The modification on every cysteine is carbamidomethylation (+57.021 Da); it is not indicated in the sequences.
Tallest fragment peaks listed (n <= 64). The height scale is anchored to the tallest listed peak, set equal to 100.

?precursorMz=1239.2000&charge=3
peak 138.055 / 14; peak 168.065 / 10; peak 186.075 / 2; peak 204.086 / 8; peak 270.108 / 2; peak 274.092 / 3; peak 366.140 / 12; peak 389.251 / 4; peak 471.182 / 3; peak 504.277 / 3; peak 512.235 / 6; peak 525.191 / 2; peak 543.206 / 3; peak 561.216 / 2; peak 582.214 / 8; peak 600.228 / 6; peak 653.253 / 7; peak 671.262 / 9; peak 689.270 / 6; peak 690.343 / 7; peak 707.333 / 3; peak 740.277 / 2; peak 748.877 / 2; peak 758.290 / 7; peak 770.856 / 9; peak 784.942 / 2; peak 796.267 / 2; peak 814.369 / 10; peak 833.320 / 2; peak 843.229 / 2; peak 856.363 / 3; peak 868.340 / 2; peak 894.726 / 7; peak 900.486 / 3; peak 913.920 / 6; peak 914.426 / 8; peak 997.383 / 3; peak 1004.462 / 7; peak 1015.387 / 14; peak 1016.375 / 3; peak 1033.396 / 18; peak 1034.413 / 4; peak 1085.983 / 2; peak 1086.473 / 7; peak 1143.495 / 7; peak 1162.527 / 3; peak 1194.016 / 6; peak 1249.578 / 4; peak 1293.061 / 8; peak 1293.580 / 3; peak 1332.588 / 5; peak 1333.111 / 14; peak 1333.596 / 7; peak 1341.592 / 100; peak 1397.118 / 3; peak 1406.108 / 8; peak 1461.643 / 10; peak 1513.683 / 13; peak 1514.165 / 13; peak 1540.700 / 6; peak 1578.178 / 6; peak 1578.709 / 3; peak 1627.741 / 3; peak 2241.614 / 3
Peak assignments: y3+ +TLR = 389.251, y4+ +D = 504.277, y6+ +GE = 690.343, y9+ +GQE = 1004.462, y11+ +SA = 1162.527, y12+ +S = 1249.578, y15+ +PGH = 1540.700, y15++ = 770.856, y16+ +S = 1627.741, y16++ = 814.369, y18++ +AQ = 913.920, y21++ +SQE = 1085.983, y22++ +D = 1143.495, y23++ +T = 1194.016, y25++ +PT = 1293.061, y26++ +P = 1341.592, y27++ +E = 1406.108, y29++ +SQ = 1513.683, b6+ = 561.216, b8+ +GA = 689.270, b11+ +SQE = 1033.396, y26-H2O++ = 1332.588, y27-H2O++ = 1397.118, y28-NH3++ = 1461.643, b3-H2O+ = 270.108, b6-H2O+ = 543.206, b7-H2O+ = 600.228, b8-H2O+ = 671.262, b9-H2O+ = 758.290, b11-H2O+ = 1015.387, b11-NH3+ = 1016.375, int. PPTTD = 512.235, y18++ isotope = 914.426
Suggested sequence: EASDGTGASQEPPTTDSQEAQSPGHSSAGQEGEDTLR as its M+1 isotope (90%)
Mods: none
Matched intensity: 65%
Protein match: Torsin-1A-interacting protein 2 (TOR1AIP2, Q8NFQ8)
Taxon: Homo sapiens
Residues whose order the peaks leave open: E1-T6, G7-A8, S9-Q10, P13-T14, S17-E19, A20-Q21, P23-H25, S27-A28, G29-E31, G32-E33, T35-R37

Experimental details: The sample comes from Homo sapiens. Digestion of the proteins employed trypsin. Fragmentation type: HCD.